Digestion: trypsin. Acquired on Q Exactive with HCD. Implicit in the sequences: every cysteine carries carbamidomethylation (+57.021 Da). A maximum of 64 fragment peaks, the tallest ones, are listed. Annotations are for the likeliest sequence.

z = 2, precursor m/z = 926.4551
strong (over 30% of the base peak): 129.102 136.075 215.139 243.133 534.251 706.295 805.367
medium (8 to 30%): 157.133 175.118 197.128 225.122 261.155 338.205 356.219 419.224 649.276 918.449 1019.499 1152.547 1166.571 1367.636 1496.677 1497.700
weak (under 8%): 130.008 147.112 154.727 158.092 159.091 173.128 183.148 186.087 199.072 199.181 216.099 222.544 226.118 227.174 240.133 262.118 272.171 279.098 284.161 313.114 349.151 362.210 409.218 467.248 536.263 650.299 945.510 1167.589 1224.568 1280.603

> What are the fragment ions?
129.102: y1-H2O
147.112: y1
199.181: internal LL-CO
215.139: a2
216.099: internal TN
225.122: b2-H2O
227.174: internal LL
243.133: b2
261.155: y2
262.118: internal NF
338.205: b3-H2O
349.151: internal SNF
356.219: b3
419.224: y4
467.248: b4-H2O
534.251: y5
649.276: y6
706.295: y7
805.367: y8
918.449: y9
1019.499: y10
1166.571: y11
1280.603: y12
1367.636: y13
1496.677: y14

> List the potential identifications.
1. ELLESNFTLVGDDGTNK (99%)

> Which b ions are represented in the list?
b2 and b3.

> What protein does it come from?
PAT complex subunit CCDC47 (CCDC47, Q96A33), residues 173 to 189.

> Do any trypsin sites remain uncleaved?
Missed sites: 0.

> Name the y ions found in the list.
y1, y2, y4, y5, y6, y7, y8, y9, y10, y11, y12, y13 and y14.